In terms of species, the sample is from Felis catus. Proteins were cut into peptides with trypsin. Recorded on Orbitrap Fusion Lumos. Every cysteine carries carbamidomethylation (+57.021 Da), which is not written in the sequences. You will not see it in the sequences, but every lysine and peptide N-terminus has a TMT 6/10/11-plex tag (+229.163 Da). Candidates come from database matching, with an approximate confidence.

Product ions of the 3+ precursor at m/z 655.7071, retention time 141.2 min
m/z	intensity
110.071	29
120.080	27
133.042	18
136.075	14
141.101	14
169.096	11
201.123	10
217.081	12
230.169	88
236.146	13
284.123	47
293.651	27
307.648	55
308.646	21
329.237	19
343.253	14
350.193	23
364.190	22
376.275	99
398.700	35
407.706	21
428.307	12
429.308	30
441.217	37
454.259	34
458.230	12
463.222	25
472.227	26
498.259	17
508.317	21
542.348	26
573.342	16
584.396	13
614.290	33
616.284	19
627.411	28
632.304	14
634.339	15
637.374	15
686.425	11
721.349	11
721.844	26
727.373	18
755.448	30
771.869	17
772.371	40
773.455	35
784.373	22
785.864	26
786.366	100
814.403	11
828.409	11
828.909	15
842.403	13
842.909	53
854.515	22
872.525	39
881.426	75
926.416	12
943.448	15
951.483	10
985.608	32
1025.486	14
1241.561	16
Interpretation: TLELSVLVPPAPPSCR [secure]
Chemical formula: C85[13C]4H150N21[15N]O25S
Precursor mass error: +1.4 ppm
Bond coverage: 8 of 15
Protein's organism: Felis catus
Neutral mass: 1964.099 Da
Order not shown by the fragments: T1-E3, P10-A11, P12-R16
Interpreted peaks: 133.04 [Imm-C(cam)] | 230.17 [cleaved tag] | 308.65 [y5++] | 441.22 [y8++] | 573.34 [b3+] | 616.28 [y5+] | 686.43 [b4+] | 755.45 [b5-H2O+] | 773.46 [b5+] | 784.37 [y7+] | 854.52 [b6-H2O+] | 872.53 [b6+] | 881.43 [y8+] | 985.61 [b7+]